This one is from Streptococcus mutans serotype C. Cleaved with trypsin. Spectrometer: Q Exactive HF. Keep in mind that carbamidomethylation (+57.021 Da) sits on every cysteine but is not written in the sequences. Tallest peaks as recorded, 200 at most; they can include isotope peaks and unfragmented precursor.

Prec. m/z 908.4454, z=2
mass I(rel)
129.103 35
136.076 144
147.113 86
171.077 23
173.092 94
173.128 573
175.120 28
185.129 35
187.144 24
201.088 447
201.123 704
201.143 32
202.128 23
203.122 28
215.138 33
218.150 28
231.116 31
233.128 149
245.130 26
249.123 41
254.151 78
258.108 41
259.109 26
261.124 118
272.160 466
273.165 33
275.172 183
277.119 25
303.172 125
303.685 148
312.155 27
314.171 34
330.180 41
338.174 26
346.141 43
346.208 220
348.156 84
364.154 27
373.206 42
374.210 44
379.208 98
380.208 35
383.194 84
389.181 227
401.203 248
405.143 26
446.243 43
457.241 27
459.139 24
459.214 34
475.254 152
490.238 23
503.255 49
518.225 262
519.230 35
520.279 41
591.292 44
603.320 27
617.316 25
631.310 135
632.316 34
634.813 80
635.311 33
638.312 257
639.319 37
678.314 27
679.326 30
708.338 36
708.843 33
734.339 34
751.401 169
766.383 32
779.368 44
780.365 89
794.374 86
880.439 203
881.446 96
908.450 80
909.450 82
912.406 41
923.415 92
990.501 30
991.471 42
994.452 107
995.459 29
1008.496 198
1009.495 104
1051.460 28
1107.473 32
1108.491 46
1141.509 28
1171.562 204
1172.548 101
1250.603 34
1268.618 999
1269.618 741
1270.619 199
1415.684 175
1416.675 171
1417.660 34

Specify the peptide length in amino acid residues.
The peptide is 16 residues long.

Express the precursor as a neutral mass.
1814.876 Da [(m/z − 1.00728) × 2].

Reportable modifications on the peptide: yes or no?
No, none.

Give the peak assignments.
147.113 -> y(1) +K | 218.150 -> y(2) +A | 275.172 -> y(3) +G | 346.208 -> y(4) +A | 475.254 -> y(5) +E | 638.312 -> y(6) +Y | 751.401 -> y(7) +L | 880.439 -> y(8) +E | 1008.496 -> y(9) +Q | 1171.562 -> y(10) +Y | 1268.618 -> y(11) +P | 634.813 -> y(11)++ | 1415.684 -> y(12) +F | 708.338 -> y(12)++ | 201.123 -> b(2) +SL | 272.160 -> b(3) +A | 401.203 -> b(4) +E | 129.103 -> y(1)-H2O | 457.241 -> y(5)-H2O | 990.501 -> y(9)-H2O | 991.471 -> y(9)-NH3 | 1250.603 -> y(11)-H2O | 254.151 -> b(3)-H2O | 383.194 -> b(4)-H2O | 173.128 -> a(2) | 373.206 -> a(4) | 173.092 -> internal AE-CO | 185.129 -> internal LA | 201.088 -> internal AE | 233.128 -> internal PY-CO | 245.130 -> internal FP | 249.123 -> internal EF-CO | 258.108 -> internal QE | 259.109 -> internal EF-H2O | 261.124 -> internal PY | 277.119 -> internal EF | 314.171 -> internal LAE | 348.156 -> internal AEF | 389.181 -> internal PYQ | 518.225 -> internal PYQE | 631.310 -> internal PYQEL | 794.374 -> internal PYQELY | 136.076 -> imm(Y) | 202.128 -> b(2) isotope | 273.165 -> b(3) isotope | 519.230 -> internal PYQE isotope | 632.316 -> internal PYQEL isotope | 635.311 -> y(11)++ isotope | 639.319 -> y(6) isotope | 708.843 -> y(12)++ isotope | 881.446 -> y(8) isotope | 1009.495 -> y(9) isotope | 1269.618 -> y(11) isotope | 1270.619 -> y(11) 2nd isotope | 1416.675 -> y(12) isotope

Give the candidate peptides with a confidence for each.
#1 SLAEFPYQELYEAGAK (confidence 0.99)

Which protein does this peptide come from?
Adenosine deaminase (add, Q8DTN8), residues 268 to 283.

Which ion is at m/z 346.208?
At m/z 346.208 the ion is y(4), which denotes the last 4 residues (AGAK), charge 1+.

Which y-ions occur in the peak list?
y1, y2, y3, y4, y5, y6, y7, y8, y9, y10, y11 and y12.